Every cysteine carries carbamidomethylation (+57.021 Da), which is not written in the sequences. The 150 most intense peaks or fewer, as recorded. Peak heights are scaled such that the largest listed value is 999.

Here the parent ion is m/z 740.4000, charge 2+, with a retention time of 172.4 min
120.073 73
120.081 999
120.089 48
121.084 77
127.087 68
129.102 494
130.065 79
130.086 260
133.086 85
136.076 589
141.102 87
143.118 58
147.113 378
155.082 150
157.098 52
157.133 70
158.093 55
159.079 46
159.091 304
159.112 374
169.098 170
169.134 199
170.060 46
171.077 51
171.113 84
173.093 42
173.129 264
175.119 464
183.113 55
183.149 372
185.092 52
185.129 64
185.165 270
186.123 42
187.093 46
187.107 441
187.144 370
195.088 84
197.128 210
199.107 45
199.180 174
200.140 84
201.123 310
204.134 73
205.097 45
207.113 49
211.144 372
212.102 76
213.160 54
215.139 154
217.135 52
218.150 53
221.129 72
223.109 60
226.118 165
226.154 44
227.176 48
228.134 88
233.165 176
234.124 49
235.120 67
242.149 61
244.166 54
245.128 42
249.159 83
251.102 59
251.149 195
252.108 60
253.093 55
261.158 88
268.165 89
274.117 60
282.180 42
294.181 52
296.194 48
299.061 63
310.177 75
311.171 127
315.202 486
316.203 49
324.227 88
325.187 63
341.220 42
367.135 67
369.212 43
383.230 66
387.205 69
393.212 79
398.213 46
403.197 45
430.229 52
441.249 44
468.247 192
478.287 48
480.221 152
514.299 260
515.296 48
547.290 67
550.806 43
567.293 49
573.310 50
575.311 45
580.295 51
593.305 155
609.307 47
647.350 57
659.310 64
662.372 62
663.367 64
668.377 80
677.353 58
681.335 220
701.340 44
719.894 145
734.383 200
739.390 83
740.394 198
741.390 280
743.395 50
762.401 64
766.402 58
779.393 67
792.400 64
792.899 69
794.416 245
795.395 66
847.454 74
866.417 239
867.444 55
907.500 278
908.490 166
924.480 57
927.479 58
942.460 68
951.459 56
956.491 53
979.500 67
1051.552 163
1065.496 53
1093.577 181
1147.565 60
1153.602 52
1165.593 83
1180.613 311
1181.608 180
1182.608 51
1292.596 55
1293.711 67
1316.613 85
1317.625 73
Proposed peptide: SVISWLLNHDPAK, near certain
Modified residues: none; Chemical formula: C68H106N18O19; Calculated mass: 1478.7882 Da; Mass error: -1.8 ppm; Matched intensity: 31%; Cleavages seen: 11 of 12; Species: Homo sapiens; Measured neutral mass: 1478.785 Da
Fragment ions: 147.11 (y1), 218.15 (y2), 315.20 (y3), 430.23 (y4), 567.29 (y5), 681.34 (y6), 794.42 (y7), 907.50 (y8), 1093.58 (y9), 547.29 (y9^2), 1180.61 (y10), 647.35 (y11^2), 187.11 (b2), 1165.59 (b10), 129.10 (y1-18), 130.09 (y1-17), 200.14 (y2-18), 201.12 (y2-17), 169.10 (b2-18), 282.18 (b3-18), 369.21 (b4-18), 668.38 (b6-18), 159.11 (a2), 341.22 (internal LLN), 367.14 (internal NHD), 387.21 (internal ISW), 480.22 (internal LNHD), 159.09 (imm. W), 316.20 (y3 isotope), 1181.61 (y10 isotope), 1182.61 (y10 2nd isotope)

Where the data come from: Species: Homo sapiens. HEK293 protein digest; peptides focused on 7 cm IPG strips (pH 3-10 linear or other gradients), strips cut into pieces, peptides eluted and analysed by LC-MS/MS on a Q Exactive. Digestion was done with trypsin. Fragmentation technique: HCD.